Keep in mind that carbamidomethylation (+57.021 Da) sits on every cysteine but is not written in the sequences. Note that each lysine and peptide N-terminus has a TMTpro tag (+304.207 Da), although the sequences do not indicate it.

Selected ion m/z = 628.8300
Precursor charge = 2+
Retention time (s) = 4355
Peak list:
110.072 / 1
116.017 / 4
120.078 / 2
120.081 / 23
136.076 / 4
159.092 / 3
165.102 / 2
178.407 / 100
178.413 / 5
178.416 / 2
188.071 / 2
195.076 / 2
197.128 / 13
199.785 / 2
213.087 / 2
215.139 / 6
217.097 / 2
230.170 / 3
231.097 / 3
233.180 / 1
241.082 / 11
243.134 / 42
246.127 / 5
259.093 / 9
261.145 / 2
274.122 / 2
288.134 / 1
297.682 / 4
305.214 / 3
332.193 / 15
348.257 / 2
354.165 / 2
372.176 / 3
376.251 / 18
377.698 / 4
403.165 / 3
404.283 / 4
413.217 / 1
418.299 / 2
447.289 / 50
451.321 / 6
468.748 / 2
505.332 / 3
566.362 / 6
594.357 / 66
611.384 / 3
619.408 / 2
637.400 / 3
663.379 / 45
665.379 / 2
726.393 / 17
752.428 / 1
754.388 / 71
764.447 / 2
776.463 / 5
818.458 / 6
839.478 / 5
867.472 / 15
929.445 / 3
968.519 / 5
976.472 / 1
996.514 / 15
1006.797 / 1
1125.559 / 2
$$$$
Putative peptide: AAFCLEEL
Conf.: almost certain
Formula: C50[13C]7H90N10[15N]2O17S
Matched intensity: 58%
Bond coverage: 7 of 7
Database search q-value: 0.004
From protein: ER membrane protein complex subunit 2 (EMC2, Q15006)
Taxon: Homo sapiens
Neutral mass: 1255.645 Da
Peptide ends: one end was not made by the enzyme
Stretches of unproven order: none
Ion assignments:
261.145,y2
376.251,b1
447.289,b2
594.357,b3
754.388,b4
867.472,b5
996.514,b6
1125.559,b7
243.134,y2-H2O
372.176,y3-H2O
348.257,a1
566.362,a3
726.393,a4
839.478,a5
968.519,a6
231.097,internal EE-CO
241.082,internal EE-H2O
246.127,internal CL-CO
259.093,internal EE
274.122,internal CL
403.165,internal CLE
120.081,Imm-F
305.214,whole tag

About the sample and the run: The specimen is from Homo sapiens. Proteolysis: trypsin. Measured on Orbitrap Fusion Lumos (HCD).